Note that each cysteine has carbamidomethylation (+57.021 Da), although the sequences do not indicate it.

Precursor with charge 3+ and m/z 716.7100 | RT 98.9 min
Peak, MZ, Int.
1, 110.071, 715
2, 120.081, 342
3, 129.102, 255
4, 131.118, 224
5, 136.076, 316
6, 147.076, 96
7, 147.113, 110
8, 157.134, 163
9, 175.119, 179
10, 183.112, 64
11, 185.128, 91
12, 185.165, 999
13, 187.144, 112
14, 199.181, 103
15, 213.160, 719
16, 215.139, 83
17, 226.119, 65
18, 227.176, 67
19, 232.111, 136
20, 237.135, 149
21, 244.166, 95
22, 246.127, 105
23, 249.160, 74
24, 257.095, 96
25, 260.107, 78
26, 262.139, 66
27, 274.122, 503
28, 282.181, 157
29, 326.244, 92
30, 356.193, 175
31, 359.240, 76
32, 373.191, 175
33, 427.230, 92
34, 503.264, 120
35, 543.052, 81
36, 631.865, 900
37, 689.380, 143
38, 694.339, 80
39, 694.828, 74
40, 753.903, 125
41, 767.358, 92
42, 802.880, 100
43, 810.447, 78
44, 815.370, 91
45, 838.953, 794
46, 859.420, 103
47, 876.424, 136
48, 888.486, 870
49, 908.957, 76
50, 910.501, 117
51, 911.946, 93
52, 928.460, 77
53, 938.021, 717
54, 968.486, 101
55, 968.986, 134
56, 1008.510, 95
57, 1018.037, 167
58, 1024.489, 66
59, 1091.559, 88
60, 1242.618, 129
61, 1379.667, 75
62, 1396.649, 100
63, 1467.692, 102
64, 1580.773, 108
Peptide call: VLLATGDVHSQVICEVAHVT
Probability correct: 90%
Competing matches: none found
Modifications: only the fixed ones | Chemical formula: C93H154N26O30S | Backbone bonds with an ion: 9 of 19 | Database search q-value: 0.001 | Protein: Tyrosine-protein phosphatase non-receptor type substrate 1 (SIRPA, O46631) | Location: 215-234 | Taxon: Bos taurus | Cleavage: one end was not made by the enzyme | Residues the ladder does not order: V1-L2, T5-V8, S10-V12, C14-V16, H18-T20
Matched peaks: a2+ = 185.17 | b9-H2O+ = 888.49 | b2+ = 213.16 | imm(H) = 110.07 | int(VIC) = 373.19 | y3+ = 356.19 | y16++ = 876.42 | y18++ M+1 = 968.99 | y11+ = 1242.62 | y18++ = 968.49 | y17++ = 911.95 | y4+ = 427.23 | b3+ = 326.24 | y7+ = 815.37 | y8+ = 928.46 | y12+ = 1379.67

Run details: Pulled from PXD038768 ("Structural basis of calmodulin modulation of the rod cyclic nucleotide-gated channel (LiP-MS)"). Sample species: Bos taurus. Experimental condition: material: rod outer segment membranes. Protein digestion was performed with trypsin. The spectra come from Orbitrap Exploris 480, and fragmentation was by HCD.